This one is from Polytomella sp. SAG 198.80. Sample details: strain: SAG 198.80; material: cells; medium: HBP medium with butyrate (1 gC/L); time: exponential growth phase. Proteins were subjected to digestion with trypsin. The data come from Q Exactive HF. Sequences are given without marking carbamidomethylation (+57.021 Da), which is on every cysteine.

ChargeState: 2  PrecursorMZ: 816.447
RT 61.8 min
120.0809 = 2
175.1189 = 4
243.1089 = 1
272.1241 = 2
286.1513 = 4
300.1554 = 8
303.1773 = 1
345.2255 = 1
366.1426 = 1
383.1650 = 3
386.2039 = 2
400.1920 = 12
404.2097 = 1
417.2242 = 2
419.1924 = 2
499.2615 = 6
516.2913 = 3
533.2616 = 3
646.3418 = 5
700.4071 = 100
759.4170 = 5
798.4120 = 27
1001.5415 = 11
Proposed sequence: AAEFLVIELLEEQK
Confidence in the match: 99%
Calculated mass: 1630.8818 Da | Explained intensity: 16% | Backbone bonds with an ion: 7 of 13 | Protein match: Uncharacterized protein (PPAR00522_LOCUS9930, A0A7S0V052) | Neutral mass: 1630.879 Da | Order taken from the database: A1-E3, L5-V6, I7-E8, E12-K14
Marked peaks: 120.08 is imm. F; 272.12 is b3; 386.20 is y3-H2O; 404.21 is y3; 419.19 is b4; 533.26 is y4; 646.34 is y5; 759.42 is y6; 1001.54 is y8